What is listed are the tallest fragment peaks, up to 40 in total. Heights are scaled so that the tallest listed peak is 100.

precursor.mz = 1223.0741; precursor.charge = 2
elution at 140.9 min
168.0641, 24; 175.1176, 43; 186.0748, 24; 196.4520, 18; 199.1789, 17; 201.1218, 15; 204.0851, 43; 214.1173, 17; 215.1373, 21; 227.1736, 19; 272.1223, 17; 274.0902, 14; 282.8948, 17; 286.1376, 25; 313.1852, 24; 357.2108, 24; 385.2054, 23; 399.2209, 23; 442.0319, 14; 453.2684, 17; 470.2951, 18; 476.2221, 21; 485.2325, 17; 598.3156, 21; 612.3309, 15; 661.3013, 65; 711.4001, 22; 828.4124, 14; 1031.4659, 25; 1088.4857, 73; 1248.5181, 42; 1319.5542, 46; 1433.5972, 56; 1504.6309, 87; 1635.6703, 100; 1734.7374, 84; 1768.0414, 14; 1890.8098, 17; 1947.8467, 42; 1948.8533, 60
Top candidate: ILGDVGGVVMANAC(cam)GPC(cam)IGQWDR
Assignment confidence: confident
Chemical formula: C103H165N31O32S3
Theoretical neutral mass: 2444.1399 Da
Share of listed intensity explained: 74%
Backbone bonds with an ion: 15 of 22
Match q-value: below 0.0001
From protein: Aconitate hydratase, mitochondrial (ACO2, A0A671U3Z9)
Residues: 443-465
Species: Sparus aurata
Neutral mass: 2444.134 Da
Fragment assignments:
y1 175.12
a2 199.18
internal VGG 214.12
b2 227.17
internal GDV 272.12
internal LGD 286.14
internal VGGV 313.19
internal LGDV 385.21
b4 399.22
y3 476.22
b7 612.33
y5 661.30
b8 711.40
y8 1031.47
y9 1088.49
y10 1248.52
y11 1319.55
y12 1433.60
y13 1504.63
y14 1635.67
y15 1734.74
y18 1947.85
y18 13C 1948.85

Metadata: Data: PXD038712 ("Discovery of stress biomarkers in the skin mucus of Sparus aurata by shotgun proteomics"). This one is from Sparus aurata. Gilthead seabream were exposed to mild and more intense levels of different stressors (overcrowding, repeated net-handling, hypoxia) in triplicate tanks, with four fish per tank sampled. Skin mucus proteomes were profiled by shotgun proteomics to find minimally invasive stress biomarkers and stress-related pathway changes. Experimental condition: material: skin mucus; treatment: hypoxia. Proteins were subjected to digestion with trypsin. The instrument in this experiment was Q Exactive.